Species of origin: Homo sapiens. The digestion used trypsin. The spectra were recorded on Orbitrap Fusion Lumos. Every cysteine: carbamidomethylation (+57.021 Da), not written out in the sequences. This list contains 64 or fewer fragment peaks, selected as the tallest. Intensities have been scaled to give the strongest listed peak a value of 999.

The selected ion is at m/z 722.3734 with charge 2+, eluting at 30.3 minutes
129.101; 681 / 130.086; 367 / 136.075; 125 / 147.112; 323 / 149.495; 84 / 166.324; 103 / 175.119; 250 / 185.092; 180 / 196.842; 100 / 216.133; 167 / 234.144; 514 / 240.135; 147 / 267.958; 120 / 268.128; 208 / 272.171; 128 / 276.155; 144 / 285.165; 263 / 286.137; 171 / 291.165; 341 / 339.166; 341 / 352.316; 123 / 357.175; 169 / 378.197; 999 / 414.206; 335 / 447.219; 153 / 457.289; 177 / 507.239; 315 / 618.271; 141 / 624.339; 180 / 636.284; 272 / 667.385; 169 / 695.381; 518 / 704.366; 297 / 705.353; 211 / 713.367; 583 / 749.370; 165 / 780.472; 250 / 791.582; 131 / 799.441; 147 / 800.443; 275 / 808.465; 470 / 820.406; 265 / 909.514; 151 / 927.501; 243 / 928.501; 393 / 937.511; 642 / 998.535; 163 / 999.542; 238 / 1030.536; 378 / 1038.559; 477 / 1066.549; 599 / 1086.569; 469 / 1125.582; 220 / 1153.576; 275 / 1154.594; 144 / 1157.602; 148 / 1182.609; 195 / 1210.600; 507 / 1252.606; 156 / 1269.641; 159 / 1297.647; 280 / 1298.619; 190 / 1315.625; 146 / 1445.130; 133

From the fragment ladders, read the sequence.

The neutral mass is 1442.732 Da for the 2+ precursor at m/z 722.3734.

y ladder, read from the C-terminal end, beginning with water plus a proton (19.018):
y1 147.112: +128.094 = K
y2 234.144: +87.032 = S
y3 291.165: +57.021 = G
y4 378.197: +87.032 = S
y5 507.239: +129.042 = E
y6 636.284: +129.045 = E
y7 749.370: +113.086 = L/I
y8 820.406: +71.036 = A
y10 1030.536: +210.130 = maybe L/I + P; order not shown
The gap from the last y ion to the whole peptide (MH+) is 413.20, which corresponds to an unread stretch

b ladder, read from the N-terminal end, beginning with a proton (1.007):
b? 285.165: +284.158 = maybe Q + R; order not shown
b? 414.206: +129.041 = E
b? 624.339: +210.133 = maybe L/I + P; order not shown
b? 695.381: +71.042 = A
b? 808.465: +113.084 = L/I
b? 937.511: +129.046 = E
b? 1066.549: +129.038 = E
b? 1153.576: +87.027 = S
b? 1210.600: +57.024 = G
b? 1297.647: +87.047 = S
Mass difference, last b ion to MH+ minus H2O: 128.08 = K

Together the steps give {284.158}E{210.133}ALEESGSK, with each open stretch written as its mass. I and L are not distinguished.

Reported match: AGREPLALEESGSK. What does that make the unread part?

Gap 284.158 -> AGR (284.160)
Gap 210.133 -> PL (210.137)
Whole peptide: calculated 1442.737 Da, measured 1442.732.

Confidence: firm
What each peak is: y4 at 378.197; y1-H2O at 129.101; b9 at 937.511; b10 at 1066.549; precursor-H2O++ at 713.367; b7 at 695.381; y2 at 234.144; b12 at 1210.600; a10 at 1038.559; b8 at 808.465; y10 at 1030.536; y1-NH3 at 130.086; y3 at 291.165; b4 at 414.206; y1 at 147.112; y5 at 507.239; b13 at 1297.647; b11 at 1153.576; y6 at 636.284; y8 at 820.406; b3 at 285.165; a8 at 780.472; a11 at 1125.582; a12 at 1182.609; b6 at 624.339; a7 at 667.385; y2-H2O at 216.133; y7 at 749.370; a13 at 1269.641; a9 at 909.514; y6-H2O at 618.271